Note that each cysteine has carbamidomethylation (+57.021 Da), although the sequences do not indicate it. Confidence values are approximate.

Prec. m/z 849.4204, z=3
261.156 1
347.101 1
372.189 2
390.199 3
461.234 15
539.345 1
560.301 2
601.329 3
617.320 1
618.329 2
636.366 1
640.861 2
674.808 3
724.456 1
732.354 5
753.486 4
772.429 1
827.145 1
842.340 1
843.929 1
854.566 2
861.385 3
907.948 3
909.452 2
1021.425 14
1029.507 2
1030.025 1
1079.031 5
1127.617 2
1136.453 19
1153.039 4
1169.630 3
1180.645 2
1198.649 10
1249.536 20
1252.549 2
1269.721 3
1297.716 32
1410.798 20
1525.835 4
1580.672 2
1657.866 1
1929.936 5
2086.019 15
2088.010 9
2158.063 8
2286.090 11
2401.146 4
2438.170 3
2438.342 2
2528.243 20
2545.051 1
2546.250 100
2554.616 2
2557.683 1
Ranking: {"KIPSLK(hib)VDCAVLDCEDGVAENK": 0.90}
Precursor mass error: -0.4 ppm
Cleavages seen: 14 of 21
Protein match: Citramalyl-CoA lyase, mitochondrial (Clybl, Q8R4N0)
Organism: Mus musculus
Precursor neutral mass: 2545.239 Da
Marked peaks:
261.156 1 y(2)
347.101 1 internal DCA
372.189 2 y(3)-H2O
390.199 3 y(3)
461.234 15 y(4)
539.345 1 none
560.301 2 y(5)
601.329 3 none
617.320 1 y(6)
618.329 2 none
636.366 1 none
640.861 2 none
674.808 3 y(12)(2+)
724.456 1 none
732.354 5 y(7)
753.486 4 b(6)
772.429 1 none
827.145 1 none
842.340 1 none
843.929 1 none
854.566 2 none
861.385 3 y(8)
907.948 3 b(15)(2+)
909.452 2 none
1021.425 14 y(9)
1029.507 2 none
1030.025 1 none
1079.031 5 b(19)(2+)
1127.617 2 b(9)
1136.453 19 y(10)
1153.039 4 y(20)(2+)
1169.630 3 none
1180.645 2 b(10)-H2O
1198.649 10 b(10)
1249.536 20 y(11)
1252.549 2 none
1269.721 3 a(11)
1297.716 32 b(11)
1410.798 20 b(12)
1525.835 4 b(13)
1580.672 2 none
1657.866 1 none
1929.936 5 b(16)
2086.019 15 b(18)
2088.010 9 none
2158.063 8 none
2286.090 11 b(20)
2401.146 4 y(21)-NH3
2438.170 3 none
2438.342 2 none
2528.243 20 none
2545.051 1 none
2546.250 100 parent
2554.616 2 none
2557.683 1 none

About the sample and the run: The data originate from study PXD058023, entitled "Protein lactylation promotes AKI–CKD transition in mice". The sample comes from Mus musculus. The study asks whether protein lactylation drives the transition from acute kidney injury to chronic kidney disease in mice. Severe and moderate ischemic AKI models (35 or 25 min bilateral renal ischemia) were compared, and the lactylome of kidney tissue was profiled over time after injury. Sample details: material: kidney. Proteins were cut into peptides with trypsin. The data come from timsTOF Pro. Processing: isotope clusters collapsed and converted to charge 1; other peaks left as measured.